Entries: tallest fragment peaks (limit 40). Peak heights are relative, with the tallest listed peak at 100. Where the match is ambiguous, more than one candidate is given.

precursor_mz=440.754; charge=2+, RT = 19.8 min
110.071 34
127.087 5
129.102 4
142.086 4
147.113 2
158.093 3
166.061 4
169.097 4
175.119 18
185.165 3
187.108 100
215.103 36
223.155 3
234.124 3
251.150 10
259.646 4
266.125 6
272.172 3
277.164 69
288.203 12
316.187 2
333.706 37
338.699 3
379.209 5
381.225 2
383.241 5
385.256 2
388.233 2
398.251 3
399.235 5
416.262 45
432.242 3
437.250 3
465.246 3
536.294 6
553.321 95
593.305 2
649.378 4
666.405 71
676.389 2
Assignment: DVLHQLR (prob. 99%)
Bonds covered: 6 of 6
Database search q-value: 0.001
Protein match: Complement factor D (Cfd, P03953)
Protein's organism: Mus musculus
Measured neutral mass: 879.493 Da
Specificity: one end was not made by the enzyme
Stretches of unproven order: none
Interpreted peaks:
187.108,a2
553.321,y4
666.405,y5
277.164,y4²⁺
416.262,y3
333.706,y5²⁺
215.103,b2
110.071,immonium H
175.119,y1
288.203,y2
251.150,int LH
266.125,int HQ
536.294,y4-NH3
379.209,int LHQ
383.241,y6²⁺
399.235,y3-NH3
649.378,y5-NH3
465.246,b4
223.155,int LH-CO
158.093,y1-NH3
398.251,y3-H2O
432.242,precursor-NH3²⁺
437.250,a4
593.305,b5

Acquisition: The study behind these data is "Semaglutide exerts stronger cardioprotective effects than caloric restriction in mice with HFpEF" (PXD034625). The sample was prepared from Mus musculus. Conditions of this sample: material: blood plasma. Protease: trypsin. MS2 fragmentation method: HCD.